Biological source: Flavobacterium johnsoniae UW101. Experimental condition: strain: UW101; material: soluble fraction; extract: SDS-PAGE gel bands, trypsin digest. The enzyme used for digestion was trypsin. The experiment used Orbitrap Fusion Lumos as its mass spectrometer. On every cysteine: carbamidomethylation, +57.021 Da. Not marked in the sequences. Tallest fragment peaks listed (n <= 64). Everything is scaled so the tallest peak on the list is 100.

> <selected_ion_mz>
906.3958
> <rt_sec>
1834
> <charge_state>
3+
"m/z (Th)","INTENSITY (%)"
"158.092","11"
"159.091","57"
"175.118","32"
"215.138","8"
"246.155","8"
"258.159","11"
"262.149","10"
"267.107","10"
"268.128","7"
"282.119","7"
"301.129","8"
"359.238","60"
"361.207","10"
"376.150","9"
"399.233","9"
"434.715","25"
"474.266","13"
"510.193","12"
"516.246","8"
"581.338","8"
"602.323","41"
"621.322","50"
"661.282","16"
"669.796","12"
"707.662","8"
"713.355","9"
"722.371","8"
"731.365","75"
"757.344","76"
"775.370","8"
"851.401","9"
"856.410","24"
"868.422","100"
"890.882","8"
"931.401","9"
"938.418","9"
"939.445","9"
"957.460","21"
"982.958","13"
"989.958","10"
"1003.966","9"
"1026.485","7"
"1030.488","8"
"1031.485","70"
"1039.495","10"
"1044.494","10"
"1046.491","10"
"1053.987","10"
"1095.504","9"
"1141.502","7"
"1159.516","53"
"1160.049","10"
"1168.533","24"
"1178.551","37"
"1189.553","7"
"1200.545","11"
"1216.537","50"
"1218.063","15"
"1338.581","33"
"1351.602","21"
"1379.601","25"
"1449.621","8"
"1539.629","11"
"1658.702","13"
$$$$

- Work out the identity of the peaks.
  175.12 is y1 +R | 246.16 is y2 +A | 359.24 is y3 +L | 474.27 is y4 +D | 602.32 is y5 +Q | 731.37 is y6 +E | 868.42 is y7 +H | 434.72 is y7^2+ | 1031.49 is y8 +Y | 516.25 is y8^2+ | 1178.55 is y9 +F | 1338.58 is y10 +C | 669.80 is y10^2+ | 399.23 is b3 +ELR | 757.34 is b6 +END | 856.41 is b7 +V | 957.46 is b8 +T | 1044.49 is b9 +S | 1159.52 is b10 +D | 1216.54 is b11 +G | 1379.60 is b12 +Y | 1539.63 is b13 +C | 158.09 is y1-NH3 | 713.36 is y6-H2O | 851.40 is y7-NH3 | 661.28 is y10-NH3^2+ | 939.45 is b8-H2O | 1026.49 is b9-H2O | 1141.50 is b10-H2O | 215.14 is a2 | 1351.60 is a12 | 267.11 is internal-HE | 301.13 is internal-YH | 510.19 is internal-HEQD

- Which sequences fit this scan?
  1. ELRENDVTSDGYCFYHEQDLAR (prob. 99%)

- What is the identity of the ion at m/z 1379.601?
  m/z 1379.601 represents b12, namely the first 12 residues (ELRENDVTSDGY), charge 1+.

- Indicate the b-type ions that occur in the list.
  b3, b6, b7, b8, b9, b10, b11, b12 and b13.

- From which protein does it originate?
  DUF6891 domain-containing protein (Fjoh_4546, A5FB80), residues 110 to 131.

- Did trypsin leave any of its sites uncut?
  1, located after R3.